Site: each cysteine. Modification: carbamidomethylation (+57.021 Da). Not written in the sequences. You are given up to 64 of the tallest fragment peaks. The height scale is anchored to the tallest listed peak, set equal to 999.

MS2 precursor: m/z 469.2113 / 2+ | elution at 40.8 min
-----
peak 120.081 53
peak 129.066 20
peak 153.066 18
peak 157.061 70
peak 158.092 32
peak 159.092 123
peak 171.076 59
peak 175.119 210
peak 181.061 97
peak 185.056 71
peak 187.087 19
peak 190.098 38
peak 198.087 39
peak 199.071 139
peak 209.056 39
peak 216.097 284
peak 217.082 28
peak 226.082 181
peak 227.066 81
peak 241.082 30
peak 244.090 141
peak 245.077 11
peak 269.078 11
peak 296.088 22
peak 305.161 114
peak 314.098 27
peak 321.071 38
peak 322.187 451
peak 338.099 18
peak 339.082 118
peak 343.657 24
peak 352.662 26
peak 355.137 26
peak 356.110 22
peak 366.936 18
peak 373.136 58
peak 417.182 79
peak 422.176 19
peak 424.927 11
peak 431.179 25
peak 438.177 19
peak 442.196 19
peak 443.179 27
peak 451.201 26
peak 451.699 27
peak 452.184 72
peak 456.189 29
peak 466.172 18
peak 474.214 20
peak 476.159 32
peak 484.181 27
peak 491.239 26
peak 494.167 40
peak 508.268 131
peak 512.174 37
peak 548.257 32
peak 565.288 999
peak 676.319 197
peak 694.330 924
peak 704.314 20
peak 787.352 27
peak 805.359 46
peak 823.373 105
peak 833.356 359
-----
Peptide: NEEGWFR
Estimated confidence: confident, 99%
PTMs: none
Chemical formula: C42H56N12O13
Calculated monoisotopic mass: 936.4090 Da
Explained intensity: 68%
Protein: Ribitol-5-phosphate transferase FKTN (FKTN, O75072)
Protein positions: 122-128
Organism: Homo sapiens
Observed mass: 936.408 Da
Fragment assignments: [(120.081, "imm F"), (158.092, "y1-17"), (159.092, "imm W"), (175.119, "y1"), (216.097, "a2"), (226.082, "b2-18"), (227.066, "b2-17"), (244.090, "b2"), (305.161, "y2-17"), (322.187, "y2"), (356.110, "b3-17"), (373.136, "b3"), (491.239, "y3-17"), (508.268, "y3"), (548.257, "y4-17"), (565.288, "y4"), (676.319, "y5-18"), (694.330, "y5"), (805.359, "y6-18"), (823.373, "y6")]

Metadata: The sample under study is from Homo sapiens. Proteolysis: trypsin. Fragmentation used: HCD.